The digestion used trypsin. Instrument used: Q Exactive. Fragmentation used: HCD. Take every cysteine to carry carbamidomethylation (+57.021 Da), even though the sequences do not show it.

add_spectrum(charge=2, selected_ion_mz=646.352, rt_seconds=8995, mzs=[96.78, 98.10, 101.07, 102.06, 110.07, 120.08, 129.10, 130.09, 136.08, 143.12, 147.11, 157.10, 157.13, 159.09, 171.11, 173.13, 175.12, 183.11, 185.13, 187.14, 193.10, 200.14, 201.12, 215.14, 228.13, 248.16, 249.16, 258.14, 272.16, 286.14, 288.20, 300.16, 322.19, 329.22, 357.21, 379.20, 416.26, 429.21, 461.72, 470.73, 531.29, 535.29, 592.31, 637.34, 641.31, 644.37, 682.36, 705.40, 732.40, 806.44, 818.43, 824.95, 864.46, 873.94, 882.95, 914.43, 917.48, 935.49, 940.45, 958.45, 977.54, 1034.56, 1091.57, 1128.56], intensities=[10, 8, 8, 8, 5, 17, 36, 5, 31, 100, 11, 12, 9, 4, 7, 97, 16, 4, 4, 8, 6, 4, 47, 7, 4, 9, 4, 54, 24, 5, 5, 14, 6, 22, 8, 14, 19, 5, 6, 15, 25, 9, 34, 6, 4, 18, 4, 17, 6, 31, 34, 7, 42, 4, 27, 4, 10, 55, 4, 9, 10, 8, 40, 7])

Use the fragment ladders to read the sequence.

Precursor m/z 646.352 at 2+ works out to 1290.689 Da neutral mass.

y ions, from the C-terminus, starting at water plus a proton (19.018):
y1 147.11: +128.09 = K
y2 248.16: +101.05 = T
y3 379.20: +131.04 = M
y? 535.29: +156.09 = perhaps R, or G + V (order unknown)
y? 592.31: +57.02 = G
y? 705.40: +113.09 = L/I
y? 806.44: +101.04 = T
y? 935.49: +129.05 = E
y? 1034.56: +99.07 = V
y? 1091.57: +57.01 = G
Last y ion to MH+: 200.13 = perhaps L/I + S, or T + V (order unknown)

Take a proton (1.007) as the start and read the b series from the N-terminus:
b2 201.12: +200.11 = perhaps L/I + S, or T + V (order unknown)
b3 258.14: +57.02 = G
b4 357.21: +99.07 = V

These singly charged ions give only part of the sequence: <gap 200.11>GVETLG<gap 156.09>MTK. L stands for leucine or isoleucine, which have the same mass.

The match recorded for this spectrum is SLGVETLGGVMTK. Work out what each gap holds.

- SL: calculated 200.116, observed 200.11
- GV: calculated 156.090, observed 156.09
The peptide's calculated mass is 1290.685 Da.

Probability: 99%
Peak identities: 147.11 y(1) | 248.16 y(2) | 379.20 y(3) | 535.29 y(5) | 592.31 y(6) | 705.40 y(7) | 806.44 y(8) | 935.49 y(9) | 1034.56 y(10) | 1091.57 y(11) | 201.12 b(2) | 258.14 b(3) | 357.21 b(4) | 129.10 y(1)-H2O | 130.09 y(1)-NH3 | 917.48 y(9)-H2O | 183.11 b(2)-H2O | 173.13 a(2) | 329.22 a(4) | 637.34 prec-H2O²⁺ | 143.12 internal-LG-CO | 157.10 internal-GV | 171.11 internal-LG | 187.14 internal-TL-CO | 215.14 internal-TL | 228.13 internal-LGG | 272.16 internal-TLG | 286.14 internal-GVE | 102.06 immonium E